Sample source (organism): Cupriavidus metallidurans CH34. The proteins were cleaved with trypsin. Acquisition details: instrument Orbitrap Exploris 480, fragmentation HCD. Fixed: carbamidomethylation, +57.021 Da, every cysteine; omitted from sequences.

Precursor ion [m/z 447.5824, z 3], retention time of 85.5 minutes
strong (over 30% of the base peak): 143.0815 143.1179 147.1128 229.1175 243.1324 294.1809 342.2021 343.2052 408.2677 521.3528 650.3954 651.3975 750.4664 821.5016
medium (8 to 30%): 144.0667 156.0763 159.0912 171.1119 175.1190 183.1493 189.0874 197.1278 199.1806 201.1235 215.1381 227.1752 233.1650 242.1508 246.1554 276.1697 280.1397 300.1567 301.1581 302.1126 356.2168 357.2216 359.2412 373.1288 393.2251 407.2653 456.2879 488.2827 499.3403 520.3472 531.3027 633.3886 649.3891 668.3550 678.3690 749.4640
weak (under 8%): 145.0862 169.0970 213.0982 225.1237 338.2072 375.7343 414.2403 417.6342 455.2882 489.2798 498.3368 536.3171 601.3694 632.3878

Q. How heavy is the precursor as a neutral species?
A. From (m/z − 1.00728) × 3 we get 1339.725 Da.

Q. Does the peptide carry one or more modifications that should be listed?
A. Nope.

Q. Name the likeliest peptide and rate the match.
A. AAHLFAEIELAR
Estimated confidence: near certain
Competing matches: none close

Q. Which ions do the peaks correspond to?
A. 143.0815 is b(2) | 175.1190 is y(1) | 246.1554 is y(2) | 280.1397 is b(3) | 359.2412 is y(3) | 393.2251 is b(4) | 488.2827 is y(4) | 531.3027 is y(9)²⁺ | 601.3694 is y(5)

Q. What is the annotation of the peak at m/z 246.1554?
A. m/z 246.1554 is labelled y(2), which refers to the last 2 residues (AR), charge 1+.

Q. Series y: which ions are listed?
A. y1, y2, y3, y4, y5 and y9.

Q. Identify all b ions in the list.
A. b2, b3 and b4.

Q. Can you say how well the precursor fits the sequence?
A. The calculated m/z is 447.5822, so the error is +0.4 ppm.